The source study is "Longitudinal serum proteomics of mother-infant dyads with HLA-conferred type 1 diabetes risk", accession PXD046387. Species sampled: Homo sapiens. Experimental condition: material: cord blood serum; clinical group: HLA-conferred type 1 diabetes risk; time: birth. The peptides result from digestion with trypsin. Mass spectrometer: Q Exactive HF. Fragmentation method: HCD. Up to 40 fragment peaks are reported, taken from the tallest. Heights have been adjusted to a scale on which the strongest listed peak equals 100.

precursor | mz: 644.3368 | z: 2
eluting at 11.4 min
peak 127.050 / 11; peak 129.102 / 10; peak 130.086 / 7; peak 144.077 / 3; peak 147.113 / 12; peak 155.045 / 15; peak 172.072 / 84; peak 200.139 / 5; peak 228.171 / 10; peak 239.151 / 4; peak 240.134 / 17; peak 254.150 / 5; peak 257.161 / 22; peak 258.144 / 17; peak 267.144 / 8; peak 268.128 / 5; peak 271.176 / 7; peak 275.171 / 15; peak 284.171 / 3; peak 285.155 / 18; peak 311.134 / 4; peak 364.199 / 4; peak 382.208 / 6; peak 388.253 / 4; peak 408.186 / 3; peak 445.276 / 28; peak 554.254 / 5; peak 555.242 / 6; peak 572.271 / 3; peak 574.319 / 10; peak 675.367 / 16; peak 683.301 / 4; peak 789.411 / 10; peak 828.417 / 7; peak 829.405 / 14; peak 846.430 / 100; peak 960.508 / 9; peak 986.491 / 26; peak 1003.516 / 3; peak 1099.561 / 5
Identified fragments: 147.113 y1; 275.171 y2; 388.253 y3; 445.276 y4; 574.319 y5; 675.367 y6; 789.411 y7; 846.430 y8; 1003.516 y9; 172.072 b2; 285.155 b3; 129.102 y1-H2O; 130.086 y1-NH3; 258.144 y2-NH3; 828.417 y8-H2O; 829.405 y8-NH3; 986.491 y9-NH3; 155.045 b2-NH3; 267.144 b3-H2O; 268.128 b3-NH3; 144.077 a2; 257.161 a3; 271.176 internal LR(+0.98)
What it could be:
1. GNLR(+0.98)GNTEGLQK	0.90
Calculated monoisotopic mass: 1286.6579 Da; Intensity explained: 81%; Backbone bonds with an ion: 10 of 11; Precursor neutral mass: 1286.659 Da; Order not shown by the fragments: G1-N2